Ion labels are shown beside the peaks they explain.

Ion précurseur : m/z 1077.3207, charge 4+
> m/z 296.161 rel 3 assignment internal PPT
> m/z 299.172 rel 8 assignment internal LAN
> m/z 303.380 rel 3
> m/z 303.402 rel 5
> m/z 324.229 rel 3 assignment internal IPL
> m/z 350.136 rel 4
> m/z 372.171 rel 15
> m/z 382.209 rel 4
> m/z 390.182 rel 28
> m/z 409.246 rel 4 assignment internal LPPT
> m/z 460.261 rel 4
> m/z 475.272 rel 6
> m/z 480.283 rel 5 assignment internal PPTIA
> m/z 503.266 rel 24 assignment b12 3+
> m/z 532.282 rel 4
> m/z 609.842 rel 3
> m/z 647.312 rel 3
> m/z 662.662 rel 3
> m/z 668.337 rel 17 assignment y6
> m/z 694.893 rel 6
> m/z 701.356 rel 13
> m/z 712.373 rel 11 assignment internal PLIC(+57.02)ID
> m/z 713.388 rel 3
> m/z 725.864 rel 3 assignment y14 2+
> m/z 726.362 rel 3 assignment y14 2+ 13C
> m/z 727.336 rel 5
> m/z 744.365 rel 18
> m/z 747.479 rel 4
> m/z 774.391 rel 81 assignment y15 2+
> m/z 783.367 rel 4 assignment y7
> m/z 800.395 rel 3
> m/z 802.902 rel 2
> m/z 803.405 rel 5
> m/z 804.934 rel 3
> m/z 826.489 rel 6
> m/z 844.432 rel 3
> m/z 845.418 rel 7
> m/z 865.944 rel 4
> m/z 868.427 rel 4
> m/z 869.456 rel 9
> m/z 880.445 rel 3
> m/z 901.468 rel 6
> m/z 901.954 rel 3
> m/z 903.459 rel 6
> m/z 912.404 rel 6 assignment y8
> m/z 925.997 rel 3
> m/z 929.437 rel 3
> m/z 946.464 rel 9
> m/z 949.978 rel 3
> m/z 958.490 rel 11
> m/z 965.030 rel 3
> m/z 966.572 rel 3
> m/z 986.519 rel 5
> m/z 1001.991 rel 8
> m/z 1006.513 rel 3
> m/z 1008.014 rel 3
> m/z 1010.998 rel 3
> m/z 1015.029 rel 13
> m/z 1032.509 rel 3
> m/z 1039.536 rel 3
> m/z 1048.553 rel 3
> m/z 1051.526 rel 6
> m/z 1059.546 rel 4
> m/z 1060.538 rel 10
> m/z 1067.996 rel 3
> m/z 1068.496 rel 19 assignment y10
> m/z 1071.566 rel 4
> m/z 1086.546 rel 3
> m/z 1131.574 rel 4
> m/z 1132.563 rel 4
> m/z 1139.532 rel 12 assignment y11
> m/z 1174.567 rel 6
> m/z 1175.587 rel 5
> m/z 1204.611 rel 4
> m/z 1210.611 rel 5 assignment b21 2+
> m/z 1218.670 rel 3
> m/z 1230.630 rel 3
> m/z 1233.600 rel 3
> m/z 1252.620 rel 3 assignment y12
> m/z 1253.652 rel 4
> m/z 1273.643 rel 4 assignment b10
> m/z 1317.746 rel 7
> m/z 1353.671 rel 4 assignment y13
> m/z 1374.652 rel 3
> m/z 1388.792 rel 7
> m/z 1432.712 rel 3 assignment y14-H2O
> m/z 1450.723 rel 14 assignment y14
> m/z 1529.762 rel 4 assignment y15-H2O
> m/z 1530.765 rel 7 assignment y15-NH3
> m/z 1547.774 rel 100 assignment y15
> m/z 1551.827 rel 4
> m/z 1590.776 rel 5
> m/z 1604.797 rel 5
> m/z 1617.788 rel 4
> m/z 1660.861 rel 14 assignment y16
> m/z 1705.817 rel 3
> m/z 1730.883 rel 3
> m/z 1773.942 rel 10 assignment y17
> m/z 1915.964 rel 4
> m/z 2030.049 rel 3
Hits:
- M(+15.99)SK(+86.04)IPLIC(+57.02)IDPHETPTSVLANIILPPTIAGVEDTGTAYR (prob. 35%)
Neutral mass: 4305.254 Da

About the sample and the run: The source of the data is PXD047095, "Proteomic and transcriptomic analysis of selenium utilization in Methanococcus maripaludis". The sample is from Methanococcus maripaludis. Cell pellets lysed in urea/thiourea, reduced with DTT, alkylated with iodoacetamide, trypsin digested, ZipTip C18 desalted; nanoLC on Acclaim PepMap C18 with label-free DDA on a Q Exactive HF via NanoMate. Sample conditions: strain: JJ (DSM 2067); genome: CP026606; material: cells; medium: McSe medium. Proteolysis: trypsin. Fragmented using HCD.